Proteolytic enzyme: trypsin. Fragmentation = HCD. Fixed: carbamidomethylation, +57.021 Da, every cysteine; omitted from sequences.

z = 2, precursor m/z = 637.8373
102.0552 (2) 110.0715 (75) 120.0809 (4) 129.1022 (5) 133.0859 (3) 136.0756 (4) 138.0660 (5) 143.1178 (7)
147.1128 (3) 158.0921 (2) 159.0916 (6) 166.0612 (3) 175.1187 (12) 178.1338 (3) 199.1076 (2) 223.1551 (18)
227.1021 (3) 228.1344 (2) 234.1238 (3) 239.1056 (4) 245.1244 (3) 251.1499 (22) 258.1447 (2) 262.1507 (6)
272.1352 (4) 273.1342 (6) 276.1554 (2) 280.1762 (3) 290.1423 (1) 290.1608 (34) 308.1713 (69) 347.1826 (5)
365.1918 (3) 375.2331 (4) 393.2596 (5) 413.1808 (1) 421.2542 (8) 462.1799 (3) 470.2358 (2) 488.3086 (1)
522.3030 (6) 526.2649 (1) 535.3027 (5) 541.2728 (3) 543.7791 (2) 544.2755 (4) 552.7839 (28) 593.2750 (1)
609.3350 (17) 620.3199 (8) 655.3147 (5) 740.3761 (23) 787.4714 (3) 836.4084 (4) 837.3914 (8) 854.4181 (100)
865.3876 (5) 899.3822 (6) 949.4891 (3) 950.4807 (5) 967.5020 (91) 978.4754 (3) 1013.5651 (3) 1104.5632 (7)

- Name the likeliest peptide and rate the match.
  {"GLHLNMSFISR": "secure"}

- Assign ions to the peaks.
  854.4181	y7
967.5020	y8
110.0715	imm H
308.1713	b3
290.1608	b3-H2O
552.7839	y9 2+
740.3761	y6
251.1499	int LH
223.1551	int LH-CO
609.3350	y5
175.1187	y1
421.2542	b4
837.3914	y7-NH3
1104.5632	y9
143.1178	a2
522.3030	y4
262.1507	y2
393.2596	a4
950.4807	y8-NH3
535.3027	b5
375.2331	y3
836.4084	y7-H2O
120.0809	imm F
544.2755	y9-NH3 2+
949.4891	y8-H2O
245.1244	y2-NH3
365.1918	int HLN
280.1762	a3
228.1344	int LN
158.0921	y1-NH3
543.7791	y9-H2O 2+

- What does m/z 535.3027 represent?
  The m/z 535.3027 peak is b5, meaning the first 5 residues (GLHLN), charge 1+.

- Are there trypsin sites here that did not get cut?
  None present.

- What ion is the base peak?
  mz=854.4181; ion=y7; description=the last 7 residues (NMSFISR), charge 1+